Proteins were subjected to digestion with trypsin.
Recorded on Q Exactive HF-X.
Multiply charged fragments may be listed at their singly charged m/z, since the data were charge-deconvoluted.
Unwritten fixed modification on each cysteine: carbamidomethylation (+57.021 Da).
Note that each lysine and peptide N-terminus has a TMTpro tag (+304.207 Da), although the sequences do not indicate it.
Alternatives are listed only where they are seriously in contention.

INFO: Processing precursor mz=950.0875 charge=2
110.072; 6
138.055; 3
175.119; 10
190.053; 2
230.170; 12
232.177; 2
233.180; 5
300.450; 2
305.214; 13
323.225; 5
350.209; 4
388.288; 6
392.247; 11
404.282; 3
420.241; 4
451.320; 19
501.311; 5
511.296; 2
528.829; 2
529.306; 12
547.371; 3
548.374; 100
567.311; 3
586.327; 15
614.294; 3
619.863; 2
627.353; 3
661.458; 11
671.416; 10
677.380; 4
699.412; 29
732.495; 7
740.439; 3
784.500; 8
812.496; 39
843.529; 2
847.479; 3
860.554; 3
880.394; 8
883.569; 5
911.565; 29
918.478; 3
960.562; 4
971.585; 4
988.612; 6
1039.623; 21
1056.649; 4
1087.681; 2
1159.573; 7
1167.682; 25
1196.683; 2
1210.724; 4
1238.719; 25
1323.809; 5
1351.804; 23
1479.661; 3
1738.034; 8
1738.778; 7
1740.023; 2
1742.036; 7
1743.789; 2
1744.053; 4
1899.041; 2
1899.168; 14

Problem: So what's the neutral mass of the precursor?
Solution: Take the m/z, subtract 1.00728, multiply what remains by 2, and you get 1898.160 Da.

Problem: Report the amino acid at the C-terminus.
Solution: Residue: lysine (K).

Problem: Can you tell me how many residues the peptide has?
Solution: 12 amino acid residues.

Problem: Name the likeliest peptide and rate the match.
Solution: SHGLLVQQALPK
Match probability: 99%

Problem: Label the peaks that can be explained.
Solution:
y2 548.374
b5 812.496
b4 699.412
b6 911.565
b9 1238.719
b8 1167.682
b10 1351.804
b7 1039.623
y1 451.320
b3 586.327
parent 1899.168
whole tag 305.214
b2 529.306
y3 661.458
b1 392.247
a4 671.416
a5 784.500
y4 732.495
H immonium 110.072
y6 988.612
a2 501.311
a6 883.569
a10 1323.809
a9 1210.724
y6-NH3 971.585
y5 860.554
y7 1087.681
b9^2+ 619.863
b2-H2O 511.296
y5-NH3 843.529

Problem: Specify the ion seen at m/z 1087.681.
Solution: m/z 1087.681 is identified as y7, representing the last 7 residues (VQQALPK), charge 1+.

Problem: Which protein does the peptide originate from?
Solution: Cytosolic 5'-nucleotidase 3A (NT5C3A, Q9H0P0), residues 156 to 167.

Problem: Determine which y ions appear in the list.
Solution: y1, y2, y3, y4, y5, y6 and y7.

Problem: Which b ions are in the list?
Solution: b1, b2, b3, b4, b5, b6, b7, b8, b9 and b10.